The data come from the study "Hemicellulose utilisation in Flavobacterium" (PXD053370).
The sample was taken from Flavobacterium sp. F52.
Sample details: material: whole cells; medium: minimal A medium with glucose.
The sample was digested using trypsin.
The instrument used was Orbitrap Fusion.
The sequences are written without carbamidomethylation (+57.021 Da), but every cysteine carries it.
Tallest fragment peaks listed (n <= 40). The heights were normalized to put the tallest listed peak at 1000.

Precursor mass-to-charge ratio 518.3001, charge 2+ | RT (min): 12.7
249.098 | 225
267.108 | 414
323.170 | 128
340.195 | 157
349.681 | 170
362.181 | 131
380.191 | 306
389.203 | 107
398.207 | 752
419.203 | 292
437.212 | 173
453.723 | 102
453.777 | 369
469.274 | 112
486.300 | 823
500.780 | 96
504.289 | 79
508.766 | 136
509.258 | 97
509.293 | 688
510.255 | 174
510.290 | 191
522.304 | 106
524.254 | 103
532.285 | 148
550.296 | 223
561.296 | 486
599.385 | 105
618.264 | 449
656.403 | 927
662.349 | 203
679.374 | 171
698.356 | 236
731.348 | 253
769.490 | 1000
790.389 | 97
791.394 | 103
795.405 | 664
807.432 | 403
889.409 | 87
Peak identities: 249.098 is b2-H2O, 267.108 is b2, 340.195 is PNK internal, 362.181 is b3-H2O, 380.191 is b3, 419.203 is b4-H2O, 437.212 is b4, 453.777 is y8++, 469.274 is y4-NH3, 486.300 is y4, 509.293 is precursor-H2O++, 522.304 is a5, 532.285 is b5-H2O, 550.296 is b5, 599.385 is y5, 656.403 is y6, 769.490 is y7
Proposed sequence: EHLGLPNKK (confident)
PTMs: none | Theoretical neutral mass: 1034.5873 Da | Share of listed intensity explained: 54% | Backbone bonds with an ion: 5 of 8 | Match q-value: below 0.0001 | Measured neutral mass: 1034.586 Da